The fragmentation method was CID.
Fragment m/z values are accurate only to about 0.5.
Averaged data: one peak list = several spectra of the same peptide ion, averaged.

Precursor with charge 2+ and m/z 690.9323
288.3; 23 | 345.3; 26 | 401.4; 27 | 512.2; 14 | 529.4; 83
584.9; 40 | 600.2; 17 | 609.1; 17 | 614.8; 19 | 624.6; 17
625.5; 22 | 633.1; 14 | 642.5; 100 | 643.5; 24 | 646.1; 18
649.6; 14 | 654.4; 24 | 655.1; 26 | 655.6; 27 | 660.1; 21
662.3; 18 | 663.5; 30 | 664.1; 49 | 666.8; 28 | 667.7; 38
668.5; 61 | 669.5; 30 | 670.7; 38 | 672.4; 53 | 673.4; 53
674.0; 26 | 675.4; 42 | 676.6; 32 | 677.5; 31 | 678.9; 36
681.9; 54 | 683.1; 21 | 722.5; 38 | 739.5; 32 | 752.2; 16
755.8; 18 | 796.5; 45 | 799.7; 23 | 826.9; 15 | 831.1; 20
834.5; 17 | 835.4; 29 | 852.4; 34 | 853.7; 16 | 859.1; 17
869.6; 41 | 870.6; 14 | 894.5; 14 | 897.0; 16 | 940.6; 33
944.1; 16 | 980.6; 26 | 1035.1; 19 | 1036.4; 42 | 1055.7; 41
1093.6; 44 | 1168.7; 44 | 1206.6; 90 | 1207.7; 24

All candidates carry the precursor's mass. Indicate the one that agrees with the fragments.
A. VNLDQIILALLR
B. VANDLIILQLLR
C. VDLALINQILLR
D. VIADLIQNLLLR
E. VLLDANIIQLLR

Answer: E

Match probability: 99%
Assignments:
288.3 y(2)
401.4 y(3)
512.2 b(5)
529.4 y(4)
584.9 y(10)++
625.5 y(5)-NH3
642.5 y(5)
643.5 y(5) M+1
681.9 prec-H2O++
739.5 b(7)
834.5 b(8)-H2O
852.4 b(8)
869.6 y(7)
870.6 y(7) M+1
940.6 y(8)
980.6 b(9)
1055.7 y(9)
1093.6 b(10)
1168.7 y(10)